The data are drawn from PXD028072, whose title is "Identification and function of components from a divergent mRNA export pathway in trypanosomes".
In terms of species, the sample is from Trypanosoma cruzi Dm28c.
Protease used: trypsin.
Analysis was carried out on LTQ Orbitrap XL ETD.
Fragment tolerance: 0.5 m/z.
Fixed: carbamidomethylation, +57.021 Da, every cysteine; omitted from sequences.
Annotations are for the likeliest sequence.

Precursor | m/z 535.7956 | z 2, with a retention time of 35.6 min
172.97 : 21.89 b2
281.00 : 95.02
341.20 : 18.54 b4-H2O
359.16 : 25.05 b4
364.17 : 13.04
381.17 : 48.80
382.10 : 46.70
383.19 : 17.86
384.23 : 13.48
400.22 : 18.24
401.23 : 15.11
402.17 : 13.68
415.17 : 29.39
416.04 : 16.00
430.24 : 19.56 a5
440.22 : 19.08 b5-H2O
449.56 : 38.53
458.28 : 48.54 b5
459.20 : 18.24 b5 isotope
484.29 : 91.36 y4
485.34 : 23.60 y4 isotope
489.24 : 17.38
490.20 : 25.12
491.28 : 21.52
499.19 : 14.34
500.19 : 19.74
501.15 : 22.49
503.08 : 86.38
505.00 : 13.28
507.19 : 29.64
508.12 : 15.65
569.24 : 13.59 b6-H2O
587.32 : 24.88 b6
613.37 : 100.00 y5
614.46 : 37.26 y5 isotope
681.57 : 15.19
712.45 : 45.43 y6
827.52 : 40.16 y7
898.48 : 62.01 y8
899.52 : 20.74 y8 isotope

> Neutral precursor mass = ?
A neutral mass of 1069.577 Da follows from (m/z − 1.00728) × 2.

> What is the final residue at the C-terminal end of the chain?
R, arginine.

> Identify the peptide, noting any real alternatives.
TAADVEPVLR
Certainty: secure, 99%

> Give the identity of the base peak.
Peak at m/z 613.37, assigned y5: the last 5 residues (EPVLR), charge 1+.